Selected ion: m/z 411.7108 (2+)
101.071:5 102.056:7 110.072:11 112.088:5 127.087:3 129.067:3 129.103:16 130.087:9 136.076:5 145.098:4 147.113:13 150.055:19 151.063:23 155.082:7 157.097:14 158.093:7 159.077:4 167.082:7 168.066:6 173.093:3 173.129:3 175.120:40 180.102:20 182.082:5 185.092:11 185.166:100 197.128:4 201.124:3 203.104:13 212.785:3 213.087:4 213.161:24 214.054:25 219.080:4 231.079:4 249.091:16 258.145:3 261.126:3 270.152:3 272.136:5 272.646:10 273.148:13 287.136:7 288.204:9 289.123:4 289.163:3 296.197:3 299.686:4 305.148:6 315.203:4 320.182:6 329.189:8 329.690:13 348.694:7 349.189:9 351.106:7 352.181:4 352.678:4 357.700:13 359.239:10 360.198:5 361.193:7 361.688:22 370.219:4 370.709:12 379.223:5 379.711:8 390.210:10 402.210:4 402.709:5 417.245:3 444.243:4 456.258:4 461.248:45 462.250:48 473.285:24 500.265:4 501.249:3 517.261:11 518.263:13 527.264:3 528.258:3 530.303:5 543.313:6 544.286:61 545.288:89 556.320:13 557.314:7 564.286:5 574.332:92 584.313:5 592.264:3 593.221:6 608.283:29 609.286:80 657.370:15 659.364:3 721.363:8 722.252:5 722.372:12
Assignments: 175.12: y1 | 288.20: y2 | 359.24: y3 | 473.29: y4 | 574.33: y5 | 721.36: y6 | 361.19: y6^2 | 249.09: b2 | 158.09: y1-NH3 | 456.26: y4-NH3 | 556.32: y5-H2O | 657.37: y6-CH4SO | 329.19: y6-CH4SO^2 | 352.18: y6-H2O^2 | 352.68: y6-NH3^2 | 185.09: b2-CH4SO | 231.08: b2-H2O | 379.71: parent-CH4SO^2 | 402.71: parent-H2O^2 | 112.09: immonium R-NH3
Peptide call: TM[Oxidation]TNALR
Certainty: high
Formula: C32H59N11O12S
Theoretical neutral mass: 821.4065 Da
Precursor mass error: +0.6 ppm
Intensity explained: 23%
Bonds covered: 6 of 6
Protein match: 26S proteasome non-ATPase regulatory subunit 3 (PSMD3, O43242)
Position in protein: 308-314
Protein's organism: Homo sapiens
Neutral mass: 821.407 Da
Likely also present: VIM[Oxidation]ATNR (2+), giving 213.16: b2 | 289.16: y2 | 360.20: b3 | 390.21: y3 | 461.25: y4 | 608.28: y5

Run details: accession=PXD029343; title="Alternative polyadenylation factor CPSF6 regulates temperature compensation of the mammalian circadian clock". Sample from Homo sapiens. The sample: strain: U-2 OS; material: cells. The protease used was trypsin. The peptide ions were fragmented by HCD; the mass spectrometer was Q Exactive HF.